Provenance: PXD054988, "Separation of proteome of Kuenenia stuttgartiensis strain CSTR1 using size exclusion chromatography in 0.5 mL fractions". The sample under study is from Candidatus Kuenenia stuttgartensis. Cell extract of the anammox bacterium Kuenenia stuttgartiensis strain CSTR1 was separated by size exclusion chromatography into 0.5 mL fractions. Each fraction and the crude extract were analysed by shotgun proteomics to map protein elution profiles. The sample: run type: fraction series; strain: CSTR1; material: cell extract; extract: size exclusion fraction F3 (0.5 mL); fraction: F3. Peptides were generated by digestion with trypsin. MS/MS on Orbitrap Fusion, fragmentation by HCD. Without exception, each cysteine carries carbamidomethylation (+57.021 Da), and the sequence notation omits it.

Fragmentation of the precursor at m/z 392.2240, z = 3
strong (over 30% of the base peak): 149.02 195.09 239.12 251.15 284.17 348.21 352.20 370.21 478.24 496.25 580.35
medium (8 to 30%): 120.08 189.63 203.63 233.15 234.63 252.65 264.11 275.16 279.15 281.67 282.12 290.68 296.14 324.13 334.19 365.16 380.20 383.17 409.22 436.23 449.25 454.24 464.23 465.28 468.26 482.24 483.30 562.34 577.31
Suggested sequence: ITHGSVPLHTL (very high)
Modifications: none; Molecular formula: C53H87N15O15; Theoretical neutral mass: 1173.6506 Da; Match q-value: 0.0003; Protein: Small ribosomal subunit protein uS3 (rpsC, Q1Q151); Location: 168-178; Taxon: Kuenenia stuttgartiensis; Neutral mass: 1173.650 Da; Residues whose order the peaks leave open: I1-H3, T10-L11
Peak assignments: 233.15 is y2, 264.11 is internal HGS-H2O, 275.16 is y8^3, 281.67 is y5-H2O^2, 282.12 is internal HGS, 290.68 is y5^2, 296.14 is internal THG, 334.19 is b3-H2O, 348.21 is internal PLH, 352.20 is b3, 370.21 is y3, 383.17 is internal THGS, 409.22 is b4, 449.25 is internal PLHT, 465.28 is y4-H2O, 468.26 is a5, 478.24 is b5-H2O, 483.30 is y4, 496.25 is b5, 562.34 is y5-H2O, 577.31 is b6-H2O, 580.35 is y5